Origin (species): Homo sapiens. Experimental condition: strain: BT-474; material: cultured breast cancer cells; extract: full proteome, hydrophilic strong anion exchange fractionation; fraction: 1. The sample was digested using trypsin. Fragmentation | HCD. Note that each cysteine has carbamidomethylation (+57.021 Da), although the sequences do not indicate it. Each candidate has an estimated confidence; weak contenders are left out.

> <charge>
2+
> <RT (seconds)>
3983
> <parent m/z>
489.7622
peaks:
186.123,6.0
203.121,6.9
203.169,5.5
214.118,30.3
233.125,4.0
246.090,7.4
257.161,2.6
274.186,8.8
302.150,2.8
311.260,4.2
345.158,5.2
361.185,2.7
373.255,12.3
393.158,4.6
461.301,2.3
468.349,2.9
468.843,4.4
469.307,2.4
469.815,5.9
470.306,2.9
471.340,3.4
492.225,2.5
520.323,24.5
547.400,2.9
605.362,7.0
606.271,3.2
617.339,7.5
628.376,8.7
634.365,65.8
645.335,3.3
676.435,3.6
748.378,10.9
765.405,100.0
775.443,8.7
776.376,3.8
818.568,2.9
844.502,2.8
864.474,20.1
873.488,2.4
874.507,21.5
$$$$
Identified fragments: {"y2": 274.186, "y3": 373.255, "y4": 520.323, "y5": 634.365, "y6": 765.405, "y7": 864.474, "b2": 214.118, "b3": 345.158, "b5": 606.271, "y2-NH3": 257.161, "y5-NH3": 617.339, "y6-NH3": 748.378, "a2": 186.123, "internal-MN": 246.090, "internal-NFV": 361.185, "internal-MNF": 393.158, "internal-VMNF": 492.225}
Peptide call: (+43.01)-AVMNFVVR (confidence 99%)
Molecular formula: C43H71N13O11S
Theoretical neutral mass: 977.5117 Da
Precursor mass error: -1.9 ppm
Explained intensity: 73%
Protein: Multifunctional procollagen lysine hydroxylase and glycosyltransferase LH3 (PLOD3, O60568)
Taxon: Homo sapiens
Order taken from the database: V7-R8